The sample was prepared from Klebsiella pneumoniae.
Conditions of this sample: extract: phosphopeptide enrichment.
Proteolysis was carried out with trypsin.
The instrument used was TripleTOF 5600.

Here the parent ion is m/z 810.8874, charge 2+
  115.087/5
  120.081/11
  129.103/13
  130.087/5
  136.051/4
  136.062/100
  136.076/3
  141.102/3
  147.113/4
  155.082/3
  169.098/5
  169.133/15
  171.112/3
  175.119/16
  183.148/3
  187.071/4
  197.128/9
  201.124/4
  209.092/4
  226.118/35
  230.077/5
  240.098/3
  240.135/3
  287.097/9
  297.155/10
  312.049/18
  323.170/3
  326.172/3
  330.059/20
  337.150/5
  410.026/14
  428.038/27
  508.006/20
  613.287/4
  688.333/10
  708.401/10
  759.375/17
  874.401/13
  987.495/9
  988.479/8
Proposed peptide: DNGFTVLDAGQVNDR (99%)
Modified residues: none
Formula: C67H105N21O26
Precursor error: +3.9 ppm
Bonds covered: 6 of 14
Protein's organism: Klebsiella pneumoniae
Interpreted peaks: 120.081 immonium F | 175.119 y1 | 230.077 b2 | 287.097 b3 | 688.333 y6 | 759.375 y7 | 874.401 y8